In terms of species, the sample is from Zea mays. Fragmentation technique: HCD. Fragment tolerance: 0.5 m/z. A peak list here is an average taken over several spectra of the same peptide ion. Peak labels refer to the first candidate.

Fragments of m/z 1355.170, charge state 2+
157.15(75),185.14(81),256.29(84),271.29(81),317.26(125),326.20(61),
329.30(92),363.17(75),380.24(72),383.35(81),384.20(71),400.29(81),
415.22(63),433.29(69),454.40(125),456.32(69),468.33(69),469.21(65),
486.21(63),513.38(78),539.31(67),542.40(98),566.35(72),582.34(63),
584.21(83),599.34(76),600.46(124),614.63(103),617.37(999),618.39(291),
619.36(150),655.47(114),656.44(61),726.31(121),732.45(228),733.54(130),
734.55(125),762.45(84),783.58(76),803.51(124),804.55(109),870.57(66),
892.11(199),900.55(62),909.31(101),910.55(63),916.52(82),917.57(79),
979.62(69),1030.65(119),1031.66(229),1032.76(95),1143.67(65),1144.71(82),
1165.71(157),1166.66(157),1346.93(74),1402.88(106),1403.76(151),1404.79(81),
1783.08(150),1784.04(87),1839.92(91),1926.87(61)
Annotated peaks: 433.29 (y4), 617.37 (y6), 732.45 (y7), 803.51 (y8), 916.52 (y9), 1031.66 (y10), 1144.71 (y11), 1403.76 (y14), 1783.08 (y18), 892.11 (y18^2+), 1839.92 (y19), 185.14 (b2), 256.29 (b3), 655.47 (b7), 783.58 (b9), 870.57 (b10), 415.22 (y4-H2O), 599.34 (y6-H2O), 600.46 (y6-NH3), 566.35 (b6-H2O), 157.15 (a2), 618.39 (y6 isotope), 656.44 (b7 isotope), 733.54 (y7 isotope), 1032.76 (y10 isotope), 1404.79 (y14 isotope), 1784.04 (y18 isotope)
Possible sequences:
* ALAAQEAAGSGPPGQGTTIN(deam)IADPSANTK, strong, 90%
* ALAAQEAAGSGPPGQ(deam)GTTINIADPSANTK, very weak, 10%
The fragments leave the site open.
Mods: deamidation on N20
Chemical formula: C113H185N33O44
Theoretical neutral mass: 2708.3253 Da
Matched intensity: 54%
Residues the ladder does not order: A1-L2, A4-A7, A8-G9, P12-Q15, G16-T18, P24-S25, A26-K29